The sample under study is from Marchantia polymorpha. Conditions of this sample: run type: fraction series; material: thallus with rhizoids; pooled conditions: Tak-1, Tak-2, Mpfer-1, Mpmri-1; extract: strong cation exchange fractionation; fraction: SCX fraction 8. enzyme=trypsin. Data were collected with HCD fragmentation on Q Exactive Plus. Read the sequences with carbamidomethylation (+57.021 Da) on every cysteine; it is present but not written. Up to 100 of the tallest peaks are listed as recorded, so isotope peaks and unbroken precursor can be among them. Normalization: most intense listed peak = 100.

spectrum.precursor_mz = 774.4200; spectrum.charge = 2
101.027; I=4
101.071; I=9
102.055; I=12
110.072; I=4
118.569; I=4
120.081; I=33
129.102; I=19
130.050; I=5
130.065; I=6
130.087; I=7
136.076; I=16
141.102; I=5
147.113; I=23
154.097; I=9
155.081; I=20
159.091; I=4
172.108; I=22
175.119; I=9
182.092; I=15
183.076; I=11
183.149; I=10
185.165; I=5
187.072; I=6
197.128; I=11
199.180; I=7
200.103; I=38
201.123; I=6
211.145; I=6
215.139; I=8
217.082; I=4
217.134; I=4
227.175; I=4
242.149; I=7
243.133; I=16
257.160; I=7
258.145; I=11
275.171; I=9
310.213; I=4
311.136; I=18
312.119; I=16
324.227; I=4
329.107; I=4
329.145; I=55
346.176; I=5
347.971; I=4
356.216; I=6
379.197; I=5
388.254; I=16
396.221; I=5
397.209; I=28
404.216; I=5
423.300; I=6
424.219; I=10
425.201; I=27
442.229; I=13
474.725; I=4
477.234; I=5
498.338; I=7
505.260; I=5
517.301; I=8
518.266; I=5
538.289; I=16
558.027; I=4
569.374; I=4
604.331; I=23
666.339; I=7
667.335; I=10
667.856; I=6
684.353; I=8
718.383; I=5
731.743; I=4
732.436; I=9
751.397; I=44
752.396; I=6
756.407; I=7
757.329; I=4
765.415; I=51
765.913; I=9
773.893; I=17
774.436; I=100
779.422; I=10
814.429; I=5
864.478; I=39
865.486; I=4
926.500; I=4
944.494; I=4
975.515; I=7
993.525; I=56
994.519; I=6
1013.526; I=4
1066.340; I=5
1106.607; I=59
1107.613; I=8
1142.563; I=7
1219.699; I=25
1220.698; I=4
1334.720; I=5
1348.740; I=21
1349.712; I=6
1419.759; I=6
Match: QAEILEIFSELQK
Probability correct: 0.99
PTMs: none | Molecular formula: C70H114N16O23 | Calculated mass: 1546.8243 Da | Error: +0.8 ppm | Share of listed intensity explained: 68% | Stretches of unproven order: none
Assigned peaks: 147.113 y1, 275.171 y2, 388.254 y3, 517.301 y4, 604.331 y5, 751.397 y6, 864.478 y7, 993.525 y8, 1106.607 y9, 1219.699 y10, 1348.740 y11, 1419.759 y12, 200.103 b2, 329.145 b3, 442.229 b4, 684.353 b6, 944.494 b8, 129.102 y1-H2O, 130.087 y1-NH3, 257.160 y2-H2O, 258.145 y2-NH3, 975.515 y8-H2O, 182.092 b2-H2O, 183.076 b2-NH3, 311.136 b3-H2O, 312.119 b3-NH3, 424.219 b4-H2O, 425.201 b4-NH3, 538.289 b5-NH3, 666.339 b6-H2O, 667.335 b6-NH3, 779.422 b7-H2O, 926.500 b8-H2O, 1013.526 b9-H2O, 1142.563 b10-H2O, 101.071 a1, 172.108 a2, 765.415 precursor-H2O^2+, 199.180 int. IL-CO, 215.139 int. EI-CO, 217.082 int. SE, 227.175 int. IL, 242.149 int. LQ, 243.133 int. EI, 356.216 int. EIL, 477.234 int. EIFS, 102.055 E immonium, 120.081 F immonium, 752.396 y6 isotope, 765.913 precursor-H2O^2+ isotope, 865.486 y7 isotope, 1107.613 y9 isotope, 1220.698 y10 isotope